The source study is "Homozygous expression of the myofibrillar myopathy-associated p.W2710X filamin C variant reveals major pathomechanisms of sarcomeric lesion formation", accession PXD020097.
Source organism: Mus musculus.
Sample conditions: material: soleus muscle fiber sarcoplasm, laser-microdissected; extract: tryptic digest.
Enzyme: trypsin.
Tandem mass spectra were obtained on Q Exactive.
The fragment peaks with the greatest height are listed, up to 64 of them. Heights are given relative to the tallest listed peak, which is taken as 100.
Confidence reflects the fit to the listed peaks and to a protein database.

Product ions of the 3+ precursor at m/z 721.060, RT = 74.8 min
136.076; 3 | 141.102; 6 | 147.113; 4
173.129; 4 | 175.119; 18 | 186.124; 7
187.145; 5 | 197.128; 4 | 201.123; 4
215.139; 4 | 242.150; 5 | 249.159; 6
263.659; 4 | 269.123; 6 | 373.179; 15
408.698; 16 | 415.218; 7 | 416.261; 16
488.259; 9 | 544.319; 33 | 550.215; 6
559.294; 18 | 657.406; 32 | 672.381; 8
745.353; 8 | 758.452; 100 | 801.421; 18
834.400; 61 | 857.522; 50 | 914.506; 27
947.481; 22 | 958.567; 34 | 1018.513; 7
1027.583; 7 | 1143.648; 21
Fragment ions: 175.119 is y1+, 416.261 is y4+, 544.319 is y5+, 657.406 is y6+, 758.452 is y7+, 857.522 is y8+, 958.567 is y9+, 1143.648 is y11+, 186.124 is b1+, 834.400 is b7+, 947.481 is b8+, 1018.513 is b9+, 745.353 is b6-H2O+, 373.179 is b6-H2O++, 408.698 is b7-H2O++, 173.129 is internal TV-CO, 187.145 is internal TL-CO, 197.128 is internal TL-H2O, 201.123 is internal TV, 215.139 is internal TL, 242.150 is internal LQ
Call: [Carbamidomethyl]-KVDDFTALAGQTVTLQAAVR, 80%; or K[Carbamidomethyl]VDDFTALAGQTVTLQAAVR, 5%; or another sequence or form, 15%
The site of the modification is ambiguous.
Protein: Titin (Ttn, A2ASS6)
Position in protein: 4817-4836
Taxon: Mus musculus
Observed mass: 2160.158 Da